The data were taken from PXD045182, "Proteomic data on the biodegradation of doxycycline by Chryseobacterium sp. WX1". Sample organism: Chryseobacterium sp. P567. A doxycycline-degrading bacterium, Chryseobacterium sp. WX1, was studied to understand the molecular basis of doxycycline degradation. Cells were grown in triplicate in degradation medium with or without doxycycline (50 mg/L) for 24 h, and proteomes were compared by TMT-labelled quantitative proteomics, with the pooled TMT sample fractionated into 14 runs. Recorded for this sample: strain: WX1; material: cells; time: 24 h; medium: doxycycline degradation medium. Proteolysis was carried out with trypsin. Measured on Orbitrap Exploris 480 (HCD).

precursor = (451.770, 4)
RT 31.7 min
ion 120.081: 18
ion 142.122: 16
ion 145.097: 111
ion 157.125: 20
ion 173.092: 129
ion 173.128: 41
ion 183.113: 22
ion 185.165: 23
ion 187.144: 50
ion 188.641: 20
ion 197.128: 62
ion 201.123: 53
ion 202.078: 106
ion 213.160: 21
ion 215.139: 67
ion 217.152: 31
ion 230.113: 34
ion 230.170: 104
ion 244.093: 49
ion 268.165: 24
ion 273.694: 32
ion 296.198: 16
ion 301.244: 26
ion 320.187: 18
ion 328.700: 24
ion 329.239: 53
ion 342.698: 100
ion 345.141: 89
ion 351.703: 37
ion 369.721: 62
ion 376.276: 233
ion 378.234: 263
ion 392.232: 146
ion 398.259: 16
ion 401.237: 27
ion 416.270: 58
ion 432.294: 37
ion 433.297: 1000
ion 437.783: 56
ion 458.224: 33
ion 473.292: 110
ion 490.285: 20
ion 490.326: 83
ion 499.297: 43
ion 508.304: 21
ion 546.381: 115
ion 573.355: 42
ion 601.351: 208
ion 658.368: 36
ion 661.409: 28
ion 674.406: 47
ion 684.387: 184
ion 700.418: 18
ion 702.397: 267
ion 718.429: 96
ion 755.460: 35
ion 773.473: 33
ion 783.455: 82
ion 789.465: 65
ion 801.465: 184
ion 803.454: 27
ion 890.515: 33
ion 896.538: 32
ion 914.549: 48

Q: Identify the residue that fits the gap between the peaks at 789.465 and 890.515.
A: Peak-to-peak difference 101.050; matches threonine (T), residue mass 101.048.

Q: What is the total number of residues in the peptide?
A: Peptide length = 14 residues.

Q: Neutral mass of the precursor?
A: It comes to 1803.051 Da, via (m/z − 1.00728) × 4.

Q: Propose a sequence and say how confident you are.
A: [+229.1629]-VSGQTVITAGDLGK[+229.1629] - 0.99

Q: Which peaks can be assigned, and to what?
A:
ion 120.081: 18 [unknown]
ion 142.122: 16 [unknown]
ion 145.097: 111 [int. TA-CO]
ion 157.125: 20 [unknown]
ion 173.092: 129 [int. TA]
ion 173.128: 41 [int. TV-CO]
ion 183.113: 22 [int. TV-H2O]
ion 185.165: 23 [int. VI-CO]
ion 187.144: 50 [int. IT-CO]
ion 188.641: 20 [y1^2]
ion 197.128: 62 [int. IT-H2O]
ion 201.123: 53 [int. TV]
ion 202.078: 106 [unknown]
ion 213.160: 21 [int. VI]
ion 215.139: 67 [int. IT]
ion 217.152: 31 [y2^2]
ion 230.113: 34 [int. QT]
ion 230.170: 104 [whole tag]
ion 244.093: 49 [int. AGD]
ion 268.165: 24 [unknown]
ion 273.694: 32 [y3^2]
ion 296.198: 16 [unknown]
ion 301.244: 26 [a1]
ion 320.187: 18 [unknown]
ion 328.700: 24 [unknown]
ion 329.239: 53 [b1]
ion 342.698: 100 [unknown]
ion 345.141: 89 [int. TAGD]
ion 351.703: 37 [unknown]
ion 369.721: 62 [unknown]
ion 376.276: 233 [y1]
ion 378.234: 263 [unknown]
ion 392.232: 146 [unknown]
ion 398.259: 16 [b2-H2O]
ion 401.237: 27 [unknown]
ion 416.270: 58 [b2]
ion 432.294: 37 [unknown]
ion 433.297: 1000 [y2]
ion 437.783: 56 [unknown]
ion 458.224: 33 [unknown]
ion 473.292: 110 [b3]
ion 490.285: 20 [unknown]
ion 490.326: 83 [unknown]
ion 499.297: 43 [unknown]
ion 508.304: 21 [unknown]
ion 546.381: 115 [y3]
ion 573.355: 42 [a4]
ion 601.351: 208 [b4]
ion 658.368: 36 [unknown]
ion 661.409: 28 [y4]
ion 674.406: 47 [a5]
ion 684.387: 184 [b5-H2O]
ion 700.418: 18 [y5-H2O]
ion 702.397: 267 [b5]
ion 718.429: 96 [y5]
ion 755.460: 35 [unknown]
ion 773.473: 33 [a6]
ion 783.455: 82 [b6-H2O]
ion 789.465: 65 [y6]
ion 801.465: 184 [b6]
ion 803.454: 27 [unknown]
ion 890.515: 33 [y7]
ion 896.538: 32 [b7-H2O]
ion 914.549: 48 [b7]

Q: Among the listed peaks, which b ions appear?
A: b1, b2, b3, b4, b5, b6 and b7.

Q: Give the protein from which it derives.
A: DNA-directed RNA polymerase subunit alpha (rpoA, A0A1N7MW32, Chryseobacterium gambrini), residues 104 to 117; number of other genes with the same peptide: 1.

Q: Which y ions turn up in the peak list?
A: y1, y2, y3, y4, y5, y6 and y7.

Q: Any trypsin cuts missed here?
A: No missed cleavages.